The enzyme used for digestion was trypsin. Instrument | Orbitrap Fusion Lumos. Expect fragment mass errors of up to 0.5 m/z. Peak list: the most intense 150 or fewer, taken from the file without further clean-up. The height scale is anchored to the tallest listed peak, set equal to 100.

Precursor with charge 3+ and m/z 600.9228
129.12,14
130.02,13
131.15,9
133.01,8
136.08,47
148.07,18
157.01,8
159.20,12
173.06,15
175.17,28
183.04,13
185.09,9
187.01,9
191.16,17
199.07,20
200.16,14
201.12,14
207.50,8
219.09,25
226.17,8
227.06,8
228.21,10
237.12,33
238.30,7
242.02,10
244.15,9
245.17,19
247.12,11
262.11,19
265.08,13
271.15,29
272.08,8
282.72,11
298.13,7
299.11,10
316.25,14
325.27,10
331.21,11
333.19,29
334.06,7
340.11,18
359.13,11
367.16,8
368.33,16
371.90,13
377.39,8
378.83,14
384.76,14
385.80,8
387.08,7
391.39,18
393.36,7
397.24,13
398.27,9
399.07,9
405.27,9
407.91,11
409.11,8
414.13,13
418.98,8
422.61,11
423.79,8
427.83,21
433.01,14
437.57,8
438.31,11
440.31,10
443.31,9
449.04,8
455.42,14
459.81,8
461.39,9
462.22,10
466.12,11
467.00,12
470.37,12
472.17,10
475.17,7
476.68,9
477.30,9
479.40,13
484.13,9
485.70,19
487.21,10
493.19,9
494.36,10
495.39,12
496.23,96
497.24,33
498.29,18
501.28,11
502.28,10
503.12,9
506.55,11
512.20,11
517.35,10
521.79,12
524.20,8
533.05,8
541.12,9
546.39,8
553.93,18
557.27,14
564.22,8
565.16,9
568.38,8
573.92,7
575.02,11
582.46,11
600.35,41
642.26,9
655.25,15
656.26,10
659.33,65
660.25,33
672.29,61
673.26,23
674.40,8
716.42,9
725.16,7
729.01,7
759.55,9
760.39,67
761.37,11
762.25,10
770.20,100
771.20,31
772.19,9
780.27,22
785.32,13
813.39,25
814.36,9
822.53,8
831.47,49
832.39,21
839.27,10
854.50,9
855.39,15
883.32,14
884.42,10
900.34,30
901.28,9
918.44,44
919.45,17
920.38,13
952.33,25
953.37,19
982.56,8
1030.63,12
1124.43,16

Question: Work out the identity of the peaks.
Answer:
m/z 175.17: y1+ +R
m/z 262.11: y2+ +S
m/z 333.19: y3+ +A
m/z 496.23: y4+ +Y
m/z 659.33: y5+ +Y
m/z 760.39: y6+ +T
m/z 831.47: y7+ +A
m/z 918.44: y8+ +S
m/z 459.81: y8++
m/z 573.92: y10++ +DL
m/z 271.15: b2+ +RN
m/z 655.25: b5+ +S[+79.9663]GC[+57.0215]
m/z 770.20: b6+ +D
m/z 883.32: b7+ +L
m/z 485.70: b8++ +S
m/z 244.15: y2-H2O+
m/z 245.17: y2-NH3+
m/z 642.26: y5-NH3+
m/z 397.24: b4-H3PO4+
m/z 557.27: b5-H3PO4+
m/z 672.29: b6-H3PO4+
m/z 785.32: b7-H3PO4+
m/z 393.36: b7-H3PO4++
m/z 472.17: b9-H3PO4++
m/z 129.12: a1+
m/z 136.08: imm. Y
m/z 497.24: y4+ isotope
m/z 660.25: y5+ isotope
m/z 673.26: b6-H3PO4+ isotope
m/z 761.37: y6+ isotope
m/z 771.20: b6+ isotope
m/z 832.39: y7+ isotope
m/z 884.42: b7+ isotope
m/z 919.45: y8+ isotope

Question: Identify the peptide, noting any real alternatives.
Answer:
* RNS[+79.9663]GC[+57.0215]DLSATYYASR (secure)

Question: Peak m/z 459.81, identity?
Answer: mz=459.81; ion=y8++; description=the last 8 residues (SATYYASR), charge 2+

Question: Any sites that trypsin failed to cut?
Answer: Missed cleavage count: 1; located after R1.

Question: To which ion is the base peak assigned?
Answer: Identity of m/z 770.20: b6+ - the first 6 residues (RNSGCD), charge 1+.